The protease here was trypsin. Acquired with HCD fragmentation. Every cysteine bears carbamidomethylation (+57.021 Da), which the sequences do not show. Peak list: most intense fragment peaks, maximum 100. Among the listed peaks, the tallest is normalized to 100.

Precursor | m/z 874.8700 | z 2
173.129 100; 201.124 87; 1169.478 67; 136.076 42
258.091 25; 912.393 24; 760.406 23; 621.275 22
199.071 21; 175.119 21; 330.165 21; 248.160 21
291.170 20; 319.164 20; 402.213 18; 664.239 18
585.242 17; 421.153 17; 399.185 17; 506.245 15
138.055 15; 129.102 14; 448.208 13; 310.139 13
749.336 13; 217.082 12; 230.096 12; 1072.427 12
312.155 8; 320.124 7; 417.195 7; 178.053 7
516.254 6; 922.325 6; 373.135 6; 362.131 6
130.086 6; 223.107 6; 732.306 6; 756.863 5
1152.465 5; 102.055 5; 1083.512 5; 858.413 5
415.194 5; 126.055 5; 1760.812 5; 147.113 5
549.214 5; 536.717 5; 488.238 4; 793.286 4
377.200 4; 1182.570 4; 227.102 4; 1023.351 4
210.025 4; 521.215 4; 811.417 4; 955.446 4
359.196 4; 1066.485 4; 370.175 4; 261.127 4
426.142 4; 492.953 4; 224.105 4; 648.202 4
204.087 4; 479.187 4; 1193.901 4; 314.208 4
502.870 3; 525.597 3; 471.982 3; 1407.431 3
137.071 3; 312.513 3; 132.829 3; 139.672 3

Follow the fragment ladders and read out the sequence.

Precursor record: m/z 874.8700 | charge 2+ | neutral mass 1747.725 Da.

y series | from C-terminus | start H2O + H+ (19.018):
y1 147.113: +128.095 = K
y2 248.160: +101.047 = T
y3 377.200: +129.040 = E
y4 506.245: +129.045 = E
y5 621.275: +115.030 = D
y6 749.336: +128.061 = Q
y7 912.393: +163.057 = Y
y8 1072.427: +160.034 = C(+57.02)
y9 1169.478: +97.051 = P
Step from the last y ion to MH+: 579.25 = a gap that this step does not resolve

From a start of one proton (1.007), the b ions read from the N-terminal end:
b2 201.124: +200.117 = a mass that would fit L/I + S, or T + V
b3 330.165: +129.041 = E
b4 417.195: +87.030 = S

Given the precursor mass, the b ion at 417.195 and the y ion at 1169.478 break bonds that are 163.07 apart: Y

Combined: <gap 200.117>ESYPCYQDEETK. These steps give only the mass of each gap.

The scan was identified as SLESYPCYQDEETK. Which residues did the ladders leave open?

200.117: SL, 200.116 by calculation
The whole peptide comes to 1747.725 Da, against 1747.725 measured.

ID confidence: 0.99
What each peak is:
173.129 a(2)
201.124 b(2)
1169.478 y(9)
136.076 imm. Y
258.091 int PC
912.393 y(7)
621.275 y(5)
199.071 int ES-H2O
330.165 b(3)
248.160 y(2)
664.239 int PCYQD
585.242 y(9)²⁺
421.153 int YPC
399.185 b(4)-H2O
506.245 y(4)
129.102 y(1)-H2O
749.336 y(6)
217.082 int ES
230.096 int PC-CO
1072.427 y(8)
312.155 b(3)-H2O
417.195 b(4)
373.135 int QDE
130.086 y(1)-NH3
732.306 y(6)-NH3
102.055 imm. E
147.113 y(1)
549.214 int PCYQ
536.717 y(8)²⁺
488.238 y(4)-H2O
793.286 int PCYQDE
377.200 y(3)
359.196 y(3)-H2O